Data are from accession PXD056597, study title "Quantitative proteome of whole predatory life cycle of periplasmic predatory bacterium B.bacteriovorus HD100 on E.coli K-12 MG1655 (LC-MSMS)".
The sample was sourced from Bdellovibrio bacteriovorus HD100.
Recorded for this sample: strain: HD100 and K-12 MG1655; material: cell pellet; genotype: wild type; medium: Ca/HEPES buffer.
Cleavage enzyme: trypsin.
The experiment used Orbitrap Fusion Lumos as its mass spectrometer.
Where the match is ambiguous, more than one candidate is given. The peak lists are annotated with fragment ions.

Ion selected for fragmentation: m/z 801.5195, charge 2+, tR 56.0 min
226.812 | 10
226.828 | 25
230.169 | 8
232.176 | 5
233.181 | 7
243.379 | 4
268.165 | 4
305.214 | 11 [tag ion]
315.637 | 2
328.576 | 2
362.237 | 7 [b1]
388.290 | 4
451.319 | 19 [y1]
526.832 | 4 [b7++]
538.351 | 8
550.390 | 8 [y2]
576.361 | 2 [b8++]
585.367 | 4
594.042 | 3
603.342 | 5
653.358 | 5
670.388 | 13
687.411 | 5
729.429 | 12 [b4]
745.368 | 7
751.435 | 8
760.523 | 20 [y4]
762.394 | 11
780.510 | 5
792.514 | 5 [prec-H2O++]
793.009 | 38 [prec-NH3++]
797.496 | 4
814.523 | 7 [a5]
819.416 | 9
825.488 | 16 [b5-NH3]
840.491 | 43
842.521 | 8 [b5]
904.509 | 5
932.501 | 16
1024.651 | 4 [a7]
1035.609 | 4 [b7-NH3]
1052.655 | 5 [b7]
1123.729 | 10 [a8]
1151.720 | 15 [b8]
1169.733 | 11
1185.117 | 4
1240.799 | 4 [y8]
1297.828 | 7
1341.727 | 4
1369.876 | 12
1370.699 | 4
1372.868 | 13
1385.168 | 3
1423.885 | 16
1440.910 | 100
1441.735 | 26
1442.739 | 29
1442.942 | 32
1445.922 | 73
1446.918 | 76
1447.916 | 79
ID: (tmtpro)-GPNRIPIVK(tmtpro) [high]
Modifications: a TMTpro tag on the N-terminus and a TMTpro tag on K9
Formula: C61[13C]14H130N16[15N]4O17
Theoretical neutral mass: 1601.0274 Da
Error: -1.8 ppm